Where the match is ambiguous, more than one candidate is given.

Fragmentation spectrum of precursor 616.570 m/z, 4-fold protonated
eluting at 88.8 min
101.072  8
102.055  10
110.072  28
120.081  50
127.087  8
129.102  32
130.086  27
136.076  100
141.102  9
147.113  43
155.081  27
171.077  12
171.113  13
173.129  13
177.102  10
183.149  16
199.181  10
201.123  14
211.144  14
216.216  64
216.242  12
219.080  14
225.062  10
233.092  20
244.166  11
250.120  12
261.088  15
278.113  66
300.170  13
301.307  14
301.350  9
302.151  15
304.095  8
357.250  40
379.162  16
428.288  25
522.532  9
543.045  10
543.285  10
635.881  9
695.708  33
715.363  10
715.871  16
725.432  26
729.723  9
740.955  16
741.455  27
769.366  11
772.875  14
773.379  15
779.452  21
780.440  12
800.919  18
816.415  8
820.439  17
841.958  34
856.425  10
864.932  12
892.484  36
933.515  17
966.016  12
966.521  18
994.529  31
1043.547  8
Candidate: YNTPGFTGCLSRVQFNHIAPLK (fairly confident, 90%)
Modified residues: none
Formula: C112H171N31O30S
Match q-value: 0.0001
Protein match: Contactin-associated protein-like 2 (Cntnap2, Q9CPW0)
Protein positions: 1171-1192
Species: Mus musculus
Observed mass: 2462.251 Da
Residues the ladder does not order: Y1-N2, G8-I18, P20-L21
Peak labels:
imm Q	101.072
imm H	110.072
imm F	120.081
internal PG-CO	127.087
y1-H2O	129.102
y1-NH3	130.086
imm Y	136.076
y1	147.113
internal PG	155.081
internal LS-CO	173.129
internal PL-CO	183.149
internal LS	201.123
internal PL	211.144
a2	250.120
b2-NH3	261.088
b2	278.113
internal PGF	302.151
y3	357.250
b3	379.162
y4	428.288
y19^3	695.708
y15^2	841.958
y16^2	892.484
y17^2	966.016
y17^2 M+1	966.521
y18^2	994.529

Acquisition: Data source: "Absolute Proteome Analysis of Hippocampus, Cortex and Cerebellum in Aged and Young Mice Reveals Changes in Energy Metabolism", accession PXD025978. Taxon: Mus musculus. Sample conditions: strain: C57BL/10J; extract: SDS lysate, MED FASP LysC and trypsin digest. Proteins were digested with trypsin. MS instrument: Q Exactive HF | fragmentation: HCD.